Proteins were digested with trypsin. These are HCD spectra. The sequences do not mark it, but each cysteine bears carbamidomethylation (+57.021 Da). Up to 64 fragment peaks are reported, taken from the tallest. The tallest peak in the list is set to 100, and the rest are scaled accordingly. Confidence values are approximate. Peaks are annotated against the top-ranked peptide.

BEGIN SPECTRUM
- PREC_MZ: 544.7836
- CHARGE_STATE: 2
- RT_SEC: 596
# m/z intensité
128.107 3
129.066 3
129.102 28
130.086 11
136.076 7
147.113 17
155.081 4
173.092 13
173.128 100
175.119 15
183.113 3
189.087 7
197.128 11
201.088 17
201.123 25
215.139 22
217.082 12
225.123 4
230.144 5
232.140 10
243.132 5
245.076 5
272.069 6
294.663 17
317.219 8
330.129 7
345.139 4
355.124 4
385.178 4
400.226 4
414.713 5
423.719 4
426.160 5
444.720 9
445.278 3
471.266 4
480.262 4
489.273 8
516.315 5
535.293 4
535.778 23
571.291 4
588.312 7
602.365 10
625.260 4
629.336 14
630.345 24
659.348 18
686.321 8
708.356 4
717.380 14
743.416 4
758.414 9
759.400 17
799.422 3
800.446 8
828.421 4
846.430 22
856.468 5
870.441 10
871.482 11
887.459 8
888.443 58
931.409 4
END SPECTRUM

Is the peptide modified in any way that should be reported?
No modifications to list.

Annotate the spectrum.
  147.113 y1 +K
  317.219 y3 +AV
  445.278 y4 +Q
  516.315 y5 +A
  759.400 y7 +EN
  888.443 y8 +E
  444.720 y8(2+)
  201.123 b2 +SI
  129.102 y1-18
  130.086 y1-17
  870.441 y8-18
  183.113 b2-18
  173.128 a2
  535.778 p-18(2+)
  215.139 IE-28 internal
  225.123 IE-18 internal
  243.132 IE internal

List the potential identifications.
SIEENAQAVK
Reliability: 99%

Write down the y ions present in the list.
y1, y3, y4, y5, y7 and y8.